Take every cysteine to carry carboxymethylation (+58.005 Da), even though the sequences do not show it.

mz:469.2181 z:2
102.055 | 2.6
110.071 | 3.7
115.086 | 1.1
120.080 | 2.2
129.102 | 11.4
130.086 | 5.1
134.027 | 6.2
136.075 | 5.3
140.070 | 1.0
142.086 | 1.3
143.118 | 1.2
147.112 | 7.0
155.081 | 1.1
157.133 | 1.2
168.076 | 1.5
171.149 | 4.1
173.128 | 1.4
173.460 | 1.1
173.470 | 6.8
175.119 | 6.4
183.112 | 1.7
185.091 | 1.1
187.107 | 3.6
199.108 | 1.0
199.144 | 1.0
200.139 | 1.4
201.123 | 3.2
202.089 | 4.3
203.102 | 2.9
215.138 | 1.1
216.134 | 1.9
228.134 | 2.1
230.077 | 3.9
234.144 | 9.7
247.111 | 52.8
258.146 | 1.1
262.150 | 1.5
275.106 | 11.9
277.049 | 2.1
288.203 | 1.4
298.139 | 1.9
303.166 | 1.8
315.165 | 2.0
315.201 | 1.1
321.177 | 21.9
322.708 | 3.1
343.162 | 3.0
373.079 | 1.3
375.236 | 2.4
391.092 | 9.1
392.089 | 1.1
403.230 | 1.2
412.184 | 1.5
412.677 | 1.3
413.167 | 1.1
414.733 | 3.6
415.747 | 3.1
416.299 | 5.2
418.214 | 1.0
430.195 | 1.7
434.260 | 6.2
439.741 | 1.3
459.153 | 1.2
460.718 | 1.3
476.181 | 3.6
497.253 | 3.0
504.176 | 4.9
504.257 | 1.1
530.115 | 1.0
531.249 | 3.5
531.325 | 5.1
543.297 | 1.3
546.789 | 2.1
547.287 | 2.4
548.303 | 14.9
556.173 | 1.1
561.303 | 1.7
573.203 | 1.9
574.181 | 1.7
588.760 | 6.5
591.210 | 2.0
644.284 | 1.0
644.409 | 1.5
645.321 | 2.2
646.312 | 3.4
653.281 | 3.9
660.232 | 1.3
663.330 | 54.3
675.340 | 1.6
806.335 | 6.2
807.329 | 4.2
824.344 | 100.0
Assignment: ICDNLSSK
Match confidence: fairly confident, 90%
Alternatives: LCDNLSSK - doubtful, 5%
Modified residues: only the fixed ones
Explained intensity: 70%
Backbone bonds with an ion: 7 of 7
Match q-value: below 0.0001
Order not shown by the fragments: none
Peaks accounted for (first sequence): y7+ 824.344; y6+ 663.330; a2+ 247.111; y3+ 321.177; y5+ 548.303; b2+ 275.106; y1-H2O+ 129.102; y2+ 234.144; internal-CDN 391.092; y1+ 147.112; y4+ 434.260; y7-H2O+ 806.335; y1-NH3+ 130.086; b4+ 504.176; internal-DN 230.077; a4+ 476.181; internal-LS 201.123; internal-DNL 343.162; y6-H2O+ 645.321; internal-CD 277.049; internal-NL 228.134; internal-NLS 315.165; y2-H2O+ 216.134; y3-H2O+ 303.166; internal-LS-H2O 183.112; internal-DNLS 430.195; internal-NL-CO 200.139; internal-LS-CO 173.128; y7++ 412.677

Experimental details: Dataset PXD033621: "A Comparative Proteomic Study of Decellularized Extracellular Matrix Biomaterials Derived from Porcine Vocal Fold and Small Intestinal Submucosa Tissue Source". The analysed material came from Sus scrofa. The sample: material: vocal fold; treatment: native (not decellularized). The protease here was trypsin. Instrument for these spectra: Orbitrap Fusion.